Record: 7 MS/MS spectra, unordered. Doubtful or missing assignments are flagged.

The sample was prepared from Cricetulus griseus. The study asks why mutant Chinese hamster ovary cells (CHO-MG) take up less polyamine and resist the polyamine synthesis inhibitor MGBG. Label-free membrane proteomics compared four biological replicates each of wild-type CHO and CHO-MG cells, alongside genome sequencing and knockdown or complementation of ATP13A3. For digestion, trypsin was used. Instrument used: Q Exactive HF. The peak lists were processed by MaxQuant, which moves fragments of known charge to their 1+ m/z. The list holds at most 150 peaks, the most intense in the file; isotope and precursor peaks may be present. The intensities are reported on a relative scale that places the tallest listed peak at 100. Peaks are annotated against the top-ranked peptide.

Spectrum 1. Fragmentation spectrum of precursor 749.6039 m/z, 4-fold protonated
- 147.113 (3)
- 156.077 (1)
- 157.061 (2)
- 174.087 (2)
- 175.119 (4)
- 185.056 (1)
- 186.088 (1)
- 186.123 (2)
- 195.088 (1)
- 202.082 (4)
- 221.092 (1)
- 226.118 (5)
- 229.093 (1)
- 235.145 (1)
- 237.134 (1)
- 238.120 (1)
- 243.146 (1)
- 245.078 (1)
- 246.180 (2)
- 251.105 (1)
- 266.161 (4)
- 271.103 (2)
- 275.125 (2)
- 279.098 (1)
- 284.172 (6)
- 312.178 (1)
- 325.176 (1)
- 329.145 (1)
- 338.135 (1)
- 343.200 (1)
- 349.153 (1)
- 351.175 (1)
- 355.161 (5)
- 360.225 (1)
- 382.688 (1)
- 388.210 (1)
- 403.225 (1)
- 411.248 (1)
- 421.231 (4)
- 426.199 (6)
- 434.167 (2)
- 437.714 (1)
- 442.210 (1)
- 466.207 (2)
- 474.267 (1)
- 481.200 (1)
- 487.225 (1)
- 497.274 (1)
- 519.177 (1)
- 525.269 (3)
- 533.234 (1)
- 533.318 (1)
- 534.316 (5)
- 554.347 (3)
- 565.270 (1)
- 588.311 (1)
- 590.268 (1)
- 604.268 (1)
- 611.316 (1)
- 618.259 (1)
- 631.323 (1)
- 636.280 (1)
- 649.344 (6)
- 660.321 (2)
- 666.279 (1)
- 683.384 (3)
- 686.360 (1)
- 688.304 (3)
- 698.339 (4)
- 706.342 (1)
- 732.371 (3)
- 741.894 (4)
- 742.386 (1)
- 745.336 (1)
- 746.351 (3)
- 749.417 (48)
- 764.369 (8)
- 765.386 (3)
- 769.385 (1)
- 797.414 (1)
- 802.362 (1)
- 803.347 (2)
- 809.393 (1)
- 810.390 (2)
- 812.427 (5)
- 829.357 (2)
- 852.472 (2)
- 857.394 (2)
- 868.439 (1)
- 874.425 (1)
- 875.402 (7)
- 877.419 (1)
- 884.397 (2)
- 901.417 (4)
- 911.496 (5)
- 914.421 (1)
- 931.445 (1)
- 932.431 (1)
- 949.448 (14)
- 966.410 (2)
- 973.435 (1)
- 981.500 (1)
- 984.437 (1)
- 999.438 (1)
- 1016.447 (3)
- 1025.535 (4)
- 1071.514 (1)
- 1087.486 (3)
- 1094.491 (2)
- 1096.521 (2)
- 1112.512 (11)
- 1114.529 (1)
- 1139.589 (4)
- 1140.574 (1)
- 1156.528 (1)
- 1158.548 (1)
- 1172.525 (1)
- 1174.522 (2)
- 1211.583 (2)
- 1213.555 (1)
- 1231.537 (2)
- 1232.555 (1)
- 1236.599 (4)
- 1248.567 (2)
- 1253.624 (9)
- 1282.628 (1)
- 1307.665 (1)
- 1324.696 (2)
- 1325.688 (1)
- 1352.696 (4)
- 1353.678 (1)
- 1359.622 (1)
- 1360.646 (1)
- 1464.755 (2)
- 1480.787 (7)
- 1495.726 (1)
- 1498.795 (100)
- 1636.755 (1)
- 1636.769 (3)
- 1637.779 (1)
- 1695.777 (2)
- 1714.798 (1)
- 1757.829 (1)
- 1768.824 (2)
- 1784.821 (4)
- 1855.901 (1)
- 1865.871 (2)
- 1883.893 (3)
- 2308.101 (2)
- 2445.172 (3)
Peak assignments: y_1 147.113, y_2 284.172, y_3 421.231, y_4 534.316, y_5 649.344, y_5++ 325.176, y_6 764.369, y_6++ 382.688, y_8 949.448, y_9 1112.512, y_10 1211.583, y_11 1282.628, y_12++ 706.342, y_14 1636.769, y_22 2308.101, y_23 2445.172, b_2 202.082, b_6 688.304, b_7 745.336, b_9 901.417, b_10 1016.447, b_11 1087.486, b_12 1174.522, b_13 1231.537, b_14 1359.622, b_17++ 857.394, b_18 1784.821, b_19 1883.893, y_2-H2O 266.161, y_6-H2O 746.351, y_7-H2O 874.425, y_7-NH3 875.402, y_7-H2O++ 437.714, y_8-H2O 931.445, y_8-NH3 932.431, y_9-H2O 1094.491, b_2-NH3 185.056, b_3-H2O 271.103, b_4-H2O 434.167, b_5-H2O 533.234, b_9-NH3 884.397, b_9-H2O++ 442.210, b_17-H2O 1695.777, b_19-H2O 1865.871, a_2 174.087, a_19 1855.901, QEA internal 329.145, SSY internal 338.135, YGQ internal 349.153, VHGG internal 351.175, PQE internal 355.161, IHH internal 388.210, PQEA internal 426.199, PQEAV internal 525.269, y_14 13C 1637.779
Rank 1: NSSYVHGGVDASGKPQEAVYGQN[+0.9840]DIHHK [99%]
Modified residues: deamidation on N23

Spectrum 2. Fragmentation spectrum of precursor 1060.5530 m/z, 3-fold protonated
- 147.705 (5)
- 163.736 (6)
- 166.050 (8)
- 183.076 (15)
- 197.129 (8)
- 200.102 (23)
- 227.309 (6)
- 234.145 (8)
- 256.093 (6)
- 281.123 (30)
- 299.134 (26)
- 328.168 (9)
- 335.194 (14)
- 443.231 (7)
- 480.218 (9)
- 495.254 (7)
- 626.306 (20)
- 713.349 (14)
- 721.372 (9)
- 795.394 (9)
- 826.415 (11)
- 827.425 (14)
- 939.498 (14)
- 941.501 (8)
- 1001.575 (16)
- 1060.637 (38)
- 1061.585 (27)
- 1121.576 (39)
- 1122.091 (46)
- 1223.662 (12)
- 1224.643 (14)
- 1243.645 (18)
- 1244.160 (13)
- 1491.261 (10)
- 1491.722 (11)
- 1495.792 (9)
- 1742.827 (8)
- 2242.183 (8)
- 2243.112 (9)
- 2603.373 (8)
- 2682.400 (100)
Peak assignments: y_2 234.145, y_3 335.194, y_5 626.306, y_6 713.349, y_7 826.415, y_8 939.498, y_11 1223.662, y_21 2242.183, y_21++ 1121.576, y_23++ 1243.645, y_25 2682.400, b_2 200.102, b_2-NH3 183.076, b_5-H2O 480.218, PV internal 197.129, PSN-H2O internal 281.123, PSN internal 299.134, PVM internal 328.168, MLPT internal 443.231, PSNPV internal 495.254
Rank 1: AQPSNPVMLPTMIGLLAEAGVQLLSYQTSK with a sodium ion in place of a proton (+21.982 Da) (unlocalised) [40%]; else another sequence or form [60%]

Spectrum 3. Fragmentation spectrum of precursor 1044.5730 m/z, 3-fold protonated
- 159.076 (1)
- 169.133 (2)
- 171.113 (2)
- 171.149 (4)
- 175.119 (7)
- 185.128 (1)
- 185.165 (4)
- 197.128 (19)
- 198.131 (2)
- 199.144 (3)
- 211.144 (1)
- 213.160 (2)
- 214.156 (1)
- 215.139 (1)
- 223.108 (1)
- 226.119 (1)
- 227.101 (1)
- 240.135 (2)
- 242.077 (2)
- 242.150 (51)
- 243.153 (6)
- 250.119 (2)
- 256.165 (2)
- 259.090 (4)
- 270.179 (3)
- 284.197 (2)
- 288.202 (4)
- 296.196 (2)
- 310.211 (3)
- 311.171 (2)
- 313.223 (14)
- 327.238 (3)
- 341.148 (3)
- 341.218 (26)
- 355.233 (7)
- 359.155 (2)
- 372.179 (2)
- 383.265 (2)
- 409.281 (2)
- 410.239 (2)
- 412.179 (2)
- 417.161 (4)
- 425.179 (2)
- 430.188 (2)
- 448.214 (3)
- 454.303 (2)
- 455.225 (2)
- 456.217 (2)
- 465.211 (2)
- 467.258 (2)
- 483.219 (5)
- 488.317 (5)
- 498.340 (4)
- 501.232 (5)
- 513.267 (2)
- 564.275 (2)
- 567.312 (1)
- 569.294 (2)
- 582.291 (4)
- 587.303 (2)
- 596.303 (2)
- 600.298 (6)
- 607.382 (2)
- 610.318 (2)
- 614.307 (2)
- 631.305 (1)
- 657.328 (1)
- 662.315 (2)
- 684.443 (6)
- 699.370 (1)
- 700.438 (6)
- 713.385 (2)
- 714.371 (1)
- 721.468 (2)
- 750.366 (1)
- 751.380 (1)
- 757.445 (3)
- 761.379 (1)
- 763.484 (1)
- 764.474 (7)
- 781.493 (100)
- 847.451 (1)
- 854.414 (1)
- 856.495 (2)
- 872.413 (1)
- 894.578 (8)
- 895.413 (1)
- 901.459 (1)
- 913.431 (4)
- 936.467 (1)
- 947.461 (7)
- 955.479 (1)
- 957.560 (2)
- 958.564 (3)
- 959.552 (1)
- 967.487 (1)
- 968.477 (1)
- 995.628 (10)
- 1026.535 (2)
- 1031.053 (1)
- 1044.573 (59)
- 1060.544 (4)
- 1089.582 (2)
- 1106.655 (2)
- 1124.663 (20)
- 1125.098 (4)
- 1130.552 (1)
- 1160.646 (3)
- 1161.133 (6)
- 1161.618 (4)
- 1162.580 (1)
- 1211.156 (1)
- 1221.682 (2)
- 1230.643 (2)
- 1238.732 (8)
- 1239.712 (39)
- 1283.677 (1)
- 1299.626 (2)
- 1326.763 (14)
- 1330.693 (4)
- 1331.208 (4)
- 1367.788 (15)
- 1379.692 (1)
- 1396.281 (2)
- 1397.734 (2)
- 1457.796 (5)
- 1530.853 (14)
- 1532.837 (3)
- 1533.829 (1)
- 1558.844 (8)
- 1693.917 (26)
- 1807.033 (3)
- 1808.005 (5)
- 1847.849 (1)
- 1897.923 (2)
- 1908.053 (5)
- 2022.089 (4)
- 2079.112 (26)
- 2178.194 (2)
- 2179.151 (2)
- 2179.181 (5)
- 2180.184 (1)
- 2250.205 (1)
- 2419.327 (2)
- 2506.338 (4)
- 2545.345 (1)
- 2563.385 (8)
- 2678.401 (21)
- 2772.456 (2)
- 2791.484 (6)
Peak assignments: y_1 175.119, y_2 288.202, y_4 488.317, y_6 684.443, y_7 781.493, y_8 894.578, y_9 995.628, y_10 1124.663, y_11 1239.712, y_12 1367.788, y_13 1530.853, y_14 1693.917, y_14++ 847.451, y_16 1908.053, y_17 2022.089, y_18 2079.112, y_19 2178.194, y_19++ 1089.582, y_20++ 1125.098, y_21++ 1160.646, y_22 2419.327, y_23 2506.338, y_24 2563.385, y_25 2678.401, y_26 2791.484, b_3 242.150, b_4 341.218, b_5 454.303, b_8 713.385, b_25 2545.345, y_7-H2O 763.484, y_7-NH3 764.474, y_10-H2O 1106.655, y_11-H2O 1221.682, y_18-H2O++ 1031.053, y_25-H2O++ 1330.693, b_21-NH3++ 1060.544, a_3 214.156, a_4 313.223, precursor+++ 1044.573, PV-CO internal 169.133, AV internal 171.113, VV-CO internal 171.149, VI-CO internal 185.165, PV internal 197.128, VV internal 199.144, IP internal 211.144, VI internal 213.160, TI internal 215.139, AVV internal 270.179, N[+0.9840]GSV internal 359.155, AVVI internal 383.265, PPVSLL internal 607.382, PV internal 13C 198.131, b_3 13C 243.153
Rank 1: AAVVIN[+0.9840]GSVAAVGNTIYYKDETIPPVSLLR [90%]
Modified residues: deamidation on N6

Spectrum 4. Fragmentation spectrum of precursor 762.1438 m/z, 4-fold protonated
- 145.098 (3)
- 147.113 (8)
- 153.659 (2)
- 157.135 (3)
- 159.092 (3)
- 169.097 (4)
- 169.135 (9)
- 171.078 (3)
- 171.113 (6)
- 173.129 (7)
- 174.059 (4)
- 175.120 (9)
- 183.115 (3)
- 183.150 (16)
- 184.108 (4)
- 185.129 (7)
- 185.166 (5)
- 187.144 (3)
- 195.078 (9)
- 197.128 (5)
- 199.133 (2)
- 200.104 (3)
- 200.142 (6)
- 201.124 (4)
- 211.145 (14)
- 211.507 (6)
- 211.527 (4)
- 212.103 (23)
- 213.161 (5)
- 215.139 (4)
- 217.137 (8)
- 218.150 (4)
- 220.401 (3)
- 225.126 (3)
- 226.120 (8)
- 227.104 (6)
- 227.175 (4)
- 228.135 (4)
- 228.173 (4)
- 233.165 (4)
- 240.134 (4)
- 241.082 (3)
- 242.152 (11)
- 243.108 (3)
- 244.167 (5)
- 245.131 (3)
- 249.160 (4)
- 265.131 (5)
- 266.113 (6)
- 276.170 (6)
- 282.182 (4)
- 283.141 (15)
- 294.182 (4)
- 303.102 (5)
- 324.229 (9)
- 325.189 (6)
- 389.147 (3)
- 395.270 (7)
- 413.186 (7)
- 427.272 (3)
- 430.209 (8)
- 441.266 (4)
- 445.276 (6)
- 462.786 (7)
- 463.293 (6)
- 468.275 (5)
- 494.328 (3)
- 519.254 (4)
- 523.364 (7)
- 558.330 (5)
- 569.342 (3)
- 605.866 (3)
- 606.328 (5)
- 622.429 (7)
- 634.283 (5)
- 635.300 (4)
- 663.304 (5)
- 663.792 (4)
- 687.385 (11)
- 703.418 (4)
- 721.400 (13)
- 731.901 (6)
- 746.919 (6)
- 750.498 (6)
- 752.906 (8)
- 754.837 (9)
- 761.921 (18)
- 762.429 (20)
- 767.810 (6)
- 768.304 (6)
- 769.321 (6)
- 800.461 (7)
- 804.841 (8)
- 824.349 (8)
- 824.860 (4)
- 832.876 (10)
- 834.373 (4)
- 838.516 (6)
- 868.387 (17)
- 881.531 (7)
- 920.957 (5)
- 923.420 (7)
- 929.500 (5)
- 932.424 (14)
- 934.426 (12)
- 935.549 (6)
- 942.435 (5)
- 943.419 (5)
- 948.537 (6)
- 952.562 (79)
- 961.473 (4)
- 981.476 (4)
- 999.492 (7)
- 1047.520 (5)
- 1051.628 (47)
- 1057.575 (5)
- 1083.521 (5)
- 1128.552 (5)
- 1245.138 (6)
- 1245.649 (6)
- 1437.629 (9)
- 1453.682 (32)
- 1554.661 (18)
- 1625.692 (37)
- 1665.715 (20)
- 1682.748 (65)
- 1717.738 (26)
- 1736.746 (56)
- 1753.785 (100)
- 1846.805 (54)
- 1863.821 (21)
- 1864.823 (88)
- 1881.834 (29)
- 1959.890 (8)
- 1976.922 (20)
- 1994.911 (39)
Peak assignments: y_1 147.113, y_2 218.150, y_4 445.276, y_6 687.385, y_7 800.461, y_8 929.500, y_9 1057.575, y_15 1682.748, y_16 1753.785, y_17 1881.834, y_18 1994.911, y_19++ 1047.520, b_2 212.103, b_3 283.141, b_4 430.209, b_8 881.531, b_8++ 441.266, b_9 952.562, b_10 1051.628, y_2-NH3 201.124, y_14-NH3++ 804.841, y_15-NH3 1665.715, y_15-H2O++ 832.876, y_16-NH3 1736.746, y_16-H2O++ 868.387, y_17-H2O 1863.821, y_17-NH3 1864.823, y_17-H2O++ 932.424, y_18-H2O 1976.922, b_2-NH3 195.078, b_3-H2O 265.131, b_3-NH3 266.113, b_4-NH3 413.186, b_9-NH3 935.549, b_9-NH3++ 468.275, b_18-NH3++ 920.957, a_2 184.108, LA-CO internal 157.135, PA internal 169.097, AV internal 171.113, PI-CO internal 183.150, LA internal 185.129, VI-CO internal 185.166, QA internal 200.104, PI internal 211.145, VI internal 213.161, LM-CO internal 217.137, IL internal 227.175, NL internal 228.135, IQ internal 242.152, NQ internal 243.108, LM internal 245.131, FK internal 276.170, PIL internal 324.229, MQE internal 389.147
Rank 1: NPAFKPILAVIQAGGDNLMQEINQNLAK and a calcium ion in place of two protons (+37.947 Da), position not fixed by the fragments [90%]

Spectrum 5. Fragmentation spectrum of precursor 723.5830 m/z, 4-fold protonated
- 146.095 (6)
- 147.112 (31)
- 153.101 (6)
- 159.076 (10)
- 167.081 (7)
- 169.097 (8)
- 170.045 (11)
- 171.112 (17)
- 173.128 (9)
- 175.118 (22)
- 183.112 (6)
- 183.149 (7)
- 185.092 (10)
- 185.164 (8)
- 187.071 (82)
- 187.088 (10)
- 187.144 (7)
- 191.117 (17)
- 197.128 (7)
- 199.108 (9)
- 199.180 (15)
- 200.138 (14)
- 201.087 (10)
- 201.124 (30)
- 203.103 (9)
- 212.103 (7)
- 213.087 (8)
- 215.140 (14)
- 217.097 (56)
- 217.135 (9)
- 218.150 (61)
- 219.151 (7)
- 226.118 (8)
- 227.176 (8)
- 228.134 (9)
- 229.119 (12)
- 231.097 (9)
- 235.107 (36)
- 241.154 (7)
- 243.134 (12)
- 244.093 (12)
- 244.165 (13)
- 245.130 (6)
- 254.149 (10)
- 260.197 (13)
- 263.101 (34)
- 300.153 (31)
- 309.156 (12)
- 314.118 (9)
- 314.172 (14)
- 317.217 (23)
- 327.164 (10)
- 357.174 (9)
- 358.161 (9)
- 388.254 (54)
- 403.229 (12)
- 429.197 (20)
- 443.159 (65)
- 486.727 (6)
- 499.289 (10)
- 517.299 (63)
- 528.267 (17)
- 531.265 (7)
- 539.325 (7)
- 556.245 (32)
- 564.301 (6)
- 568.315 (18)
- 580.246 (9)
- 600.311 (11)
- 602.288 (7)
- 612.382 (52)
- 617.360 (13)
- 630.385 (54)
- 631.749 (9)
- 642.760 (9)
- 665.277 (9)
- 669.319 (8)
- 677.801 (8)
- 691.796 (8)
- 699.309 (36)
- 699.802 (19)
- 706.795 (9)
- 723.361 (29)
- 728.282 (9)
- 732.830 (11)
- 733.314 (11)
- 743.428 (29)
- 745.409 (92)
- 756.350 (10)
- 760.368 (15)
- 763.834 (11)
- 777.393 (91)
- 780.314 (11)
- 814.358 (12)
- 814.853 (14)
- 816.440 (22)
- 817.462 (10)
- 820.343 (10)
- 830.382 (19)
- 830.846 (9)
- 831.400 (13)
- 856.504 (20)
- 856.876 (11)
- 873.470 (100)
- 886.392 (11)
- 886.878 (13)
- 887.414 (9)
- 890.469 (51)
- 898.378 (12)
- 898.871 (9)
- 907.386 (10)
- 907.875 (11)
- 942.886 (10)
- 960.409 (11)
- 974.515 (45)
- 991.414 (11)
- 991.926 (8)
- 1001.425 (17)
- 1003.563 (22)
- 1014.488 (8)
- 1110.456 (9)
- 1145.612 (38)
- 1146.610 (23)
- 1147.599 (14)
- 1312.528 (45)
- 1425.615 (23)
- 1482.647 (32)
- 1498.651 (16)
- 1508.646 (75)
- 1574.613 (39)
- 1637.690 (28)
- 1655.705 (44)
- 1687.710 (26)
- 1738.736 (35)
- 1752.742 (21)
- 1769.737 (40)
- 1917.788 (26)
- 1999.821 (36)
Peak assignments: y_1 147.112, y_2 218.150, y_3 317.217, y_4 388.254, y_5 517.299, y_6 630.385, y_7 745.409, y_8 816.440, y_9 873.470, y_10 974.515, b_2 263.101, b_13 1574.613, b_14 1687.710, b_16 1917.788, y_2-H2O 200.138, y_2-NH3 201.124, y_5-H2O 499.289, a_2 235.107, GAD internal 244.093, ADL internal 300.153, PTQ-H2O internal 309.156, LEA internal 314.172, PTQ internal 327.164, GADL internal 357.174, DLE internal 358.161, ADLE internal 429.197, PTQFQ internal 602.288, y_2 13C 219.151
Rank 1: FDPTQFQDC[+57.0215]IVQGLTETGADLEAVAK, carrying a calcium ion in place of two protons (+37.947 Da) at an undetermined site [90%]

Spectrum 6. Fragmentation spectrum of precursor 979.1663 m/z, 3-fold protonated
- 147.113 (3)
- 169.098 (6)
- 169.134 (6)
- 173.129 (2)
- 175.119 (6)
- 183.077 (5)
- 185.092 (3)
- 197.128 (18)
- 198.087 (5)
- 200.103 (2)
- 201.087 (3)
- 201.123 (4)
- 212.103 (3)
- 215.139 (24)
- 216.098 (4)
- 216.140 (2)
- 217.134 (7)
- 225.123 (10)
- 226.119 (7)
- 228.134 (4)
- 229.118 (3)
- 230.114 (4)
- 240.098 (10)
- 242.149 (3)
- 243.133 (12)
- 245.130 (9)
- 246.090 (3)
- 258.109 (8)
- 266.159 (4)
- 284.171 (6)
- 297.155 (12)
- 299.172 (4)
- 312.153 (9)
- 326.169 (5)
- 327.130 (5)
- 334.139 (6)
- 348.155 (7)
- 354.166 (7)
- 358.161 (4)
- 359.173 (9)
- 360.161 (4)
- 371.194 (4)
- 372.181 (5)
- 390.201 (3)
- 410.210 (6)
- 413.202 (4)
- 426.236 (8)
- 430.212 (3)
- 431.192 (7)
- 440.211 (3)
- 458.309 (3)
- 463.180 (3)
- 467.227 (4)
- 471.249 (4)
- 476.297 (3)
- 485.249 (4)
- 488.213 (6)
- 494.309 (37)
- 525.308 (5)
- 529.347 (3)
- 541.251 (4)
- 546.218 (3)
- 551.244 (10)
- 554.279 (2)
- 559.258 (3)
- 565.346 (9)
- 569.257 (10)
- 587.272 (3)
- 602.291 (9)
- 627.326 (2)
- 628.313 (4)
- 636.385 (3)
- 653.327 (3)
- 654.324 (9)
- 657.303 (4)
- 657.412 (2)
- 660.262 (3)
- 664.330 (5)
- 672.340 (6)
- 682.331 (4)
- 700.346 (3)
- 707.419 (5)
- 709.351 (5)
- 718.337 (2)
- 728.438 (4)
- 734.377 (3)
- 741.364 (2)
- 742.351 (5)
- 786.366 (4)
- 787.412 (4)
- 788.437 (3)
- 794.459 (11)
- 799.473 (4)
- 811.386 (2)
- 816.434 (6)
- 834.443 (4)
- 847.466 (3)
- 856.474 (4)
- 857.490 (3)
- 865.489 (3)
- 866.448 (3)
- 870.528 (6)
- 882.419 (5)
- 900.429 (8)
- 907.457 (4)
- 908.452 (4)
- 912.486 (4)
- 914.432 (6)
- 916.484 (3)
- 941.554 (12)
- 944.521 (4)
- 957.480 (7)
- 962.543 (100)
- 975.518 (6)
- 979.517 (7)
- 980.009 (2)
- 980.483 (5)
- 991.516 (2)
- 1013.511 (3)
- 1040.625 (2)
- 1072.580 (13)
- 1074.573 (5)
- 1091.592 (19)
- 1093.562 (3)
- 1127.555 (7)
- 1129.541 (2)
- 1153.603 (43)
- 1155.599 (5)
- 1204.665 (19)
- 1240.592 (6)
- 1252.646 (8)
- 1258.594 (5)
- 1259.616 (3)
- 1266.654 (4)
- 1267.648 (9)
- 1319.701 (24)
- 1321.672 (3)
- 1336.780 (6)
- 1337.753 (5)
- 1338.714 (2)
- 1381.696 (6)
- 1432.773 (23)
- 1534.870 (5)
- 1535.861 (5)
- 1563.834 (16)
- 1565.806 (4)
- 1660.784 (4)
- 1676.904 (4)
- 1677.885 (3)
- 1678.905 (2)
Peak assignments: y_1 147.113, y_2 284.171, y_4 494.309, y_5 565.346, y_6 636.385, y_7 707.419, y_8 794.459, y_9 865.489, y_10 962.543, y_11 1091.592, y_12 1204.665, y_13 1319.701, y_14 1432.773, y_15 1563.834, y_16 1676.904, b_2 243.133, b_3 372.181, b_5 587.272, b_6 700.346, b_8 900.429, b_9 1013.511, b_10 1127.555, b_11 1258.594, y_2-H2O 266.159, y_4-H2O 476.297, y_9-H2O 847.466, y_10-H2O 944.521, y_11-NH3 1074.573, b_2-H2O 225.123, b_3-H2O 354.166, b_5-H2O 569.257, b_6-H2O 682.331, b_7-H2O 811.386, b_8-H2O 882.419, b_11-H2O 1240.592, a_2 215.139, PA internal 169.098, SI-CO internal 173.129, EA-H2O internal 183.077, QS-H2O internal 198.087, EA internal 201.087, SI internal 201.123, ASA-H2O internal 212.103, QS internal 216.098, LN internal 228.134, LD internal 229.118, ASA internal 230.114, EQ-H2O internal 240.098, ML internal 245.130, NM internal 246.090, EQ internal 258.109, ALN internal 299.172, DLE internal 358.161, LNM internal 359.173, MLD internal 360.161, IEQ internal 371.194, ALNM internal 430.212, a_2 13C 216.140
Rank 1: EIEQSIEALNMLMLDLEPASAAAPLHK selected as M+1 [98%]
Modified residues: none

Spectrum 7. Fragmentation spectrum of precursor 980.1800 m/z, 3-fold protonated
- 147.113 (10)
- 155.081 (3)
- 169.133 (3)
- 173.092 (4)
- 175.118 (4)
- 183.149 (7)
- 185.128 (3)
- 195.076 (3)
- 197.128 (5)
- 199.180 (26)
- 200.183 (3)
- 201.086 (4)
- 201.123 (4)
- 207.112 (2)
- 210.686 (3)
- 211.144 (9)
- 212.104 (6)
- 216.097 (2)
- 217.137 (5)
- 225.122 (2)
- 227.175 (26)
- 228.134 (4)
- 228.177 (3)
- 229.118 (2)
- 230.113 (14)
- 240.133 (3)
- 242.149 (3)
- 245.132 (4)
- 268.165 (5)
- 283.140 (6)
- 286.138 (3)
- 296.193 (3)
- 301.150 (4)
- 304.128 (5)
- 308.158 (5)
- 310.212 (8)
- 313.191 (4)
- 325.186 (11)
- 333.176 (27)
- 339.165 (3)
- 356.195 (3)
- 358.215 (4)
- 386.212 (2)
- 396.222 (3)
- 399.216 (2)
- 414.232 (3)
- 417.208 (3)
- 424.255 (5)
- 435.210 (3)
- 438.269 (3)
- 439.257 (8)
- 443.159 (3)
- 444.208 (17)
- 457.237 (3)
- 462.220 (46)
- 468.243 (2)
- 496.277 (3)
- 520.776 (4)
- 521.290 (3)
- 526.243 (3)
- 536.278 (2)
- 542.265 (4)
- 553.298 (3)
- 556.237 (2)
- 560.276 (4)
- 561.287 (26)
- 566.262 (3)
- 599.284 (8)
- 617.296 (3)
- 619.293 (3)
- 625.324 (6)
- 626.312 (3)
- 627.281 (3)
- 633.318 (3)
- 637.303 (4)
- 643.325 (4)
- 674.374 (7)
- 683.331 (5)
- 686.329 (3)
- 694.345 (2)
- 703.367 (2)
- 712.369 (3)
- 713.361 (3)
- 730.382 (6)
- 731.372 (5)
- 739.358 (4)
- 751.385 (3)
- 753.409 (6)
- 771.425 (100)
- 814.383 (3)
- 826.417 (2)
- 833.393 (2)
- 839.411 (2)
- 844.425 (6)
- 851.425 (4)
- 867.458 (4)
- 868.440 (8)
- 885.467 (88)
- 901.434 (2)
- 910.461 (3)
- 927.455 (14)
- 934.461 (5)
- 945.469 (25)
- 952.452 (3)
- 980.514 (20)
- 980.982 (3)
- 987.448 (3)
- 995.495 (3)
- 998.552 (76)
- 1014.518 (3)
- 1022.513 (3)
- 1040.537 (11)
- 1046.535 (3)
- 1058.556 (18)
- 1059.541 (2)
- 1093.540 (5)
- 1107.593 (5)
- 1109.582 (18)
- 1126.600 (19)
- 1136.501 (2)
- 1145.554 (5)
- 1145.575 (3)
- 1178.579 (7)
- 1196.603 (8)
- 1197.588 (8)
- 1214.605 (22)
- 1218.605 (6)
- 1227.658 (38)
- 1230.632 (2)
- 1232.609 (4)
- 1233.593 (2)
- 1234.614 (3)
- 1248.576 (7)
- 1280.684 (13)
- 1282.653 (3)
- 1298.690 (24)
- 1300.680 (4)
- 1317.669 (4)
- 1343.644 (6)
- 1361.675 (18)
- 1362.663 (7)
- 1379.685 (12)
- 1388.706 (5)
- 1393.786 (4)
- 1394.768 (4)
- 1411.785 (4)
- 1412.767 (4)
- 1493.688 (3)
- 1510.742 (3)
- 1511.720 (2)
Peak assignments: y_1 147.113, y_3 333.176, y_4 462.220, y_5 561.287, y_6 674.374, y_7 771.425, y_7++ 386.212, y_8 885.467, y_9 998.552, y_10 1126.600, y_11 1227.658, y_12 1298.690, y_13 1411.785, b_2 227.175, b_3 358.215, b_5 560.276, b_6 617.296, b_7 730.382, b_8 844.425, b_9 945.469, b_10 1058.556, b_11 1145.575, b_12 1232.609, b_13 1379.685, y_4-H2O 444.208, y_7-H2O 753.409, y_8-H2O 867.458, y_8-NH3 868.440, y_10-NH3 1109.582, y_12-H2O 1280.684, y_13-NH3 1394.768, b_5-H2O 542.265, b_6-H2O 599.284, b_7-H2O 712.369, b_8-H2O 826.417, b_9-H2O 927.455, b_10-H2O 1040.537, b_12-H2O 1214.605, b_13-H2O 1361.675, a_2 199.180, AT-H2O internal 155.081, AT internal 173.092, PL-CO internal 183.149, LA internal 185.128, LS internal 201.123, PL internal 211.144, NP internal 212.104, NT internal 216.097, LM-CO internal 217.137, LN internal 228.134, VE internal 229.118, TQ internal 230.113, QL internal 242.149, LM internal 245.132, ATQ-H2O internal 283.140, DGL internal 286.138, ATQ internal 301.150, PLV internal 310.212, LNP internal 325.186, QLN internal 356.195, LATQ internal 414.232, NPLV internal 424.255, LNPL internal 438.269, PLVE internal 439.257, TQLN internal 457.237, PLVEG internal 496.277, a_2 13C 200.183, b_2 13C 228.177
Rank 1: LLMSDGLNTLSSFM[+15.9949]LATQLNPLVEGEK selected as M+1 [90%]
Modified residues: oxidation on M14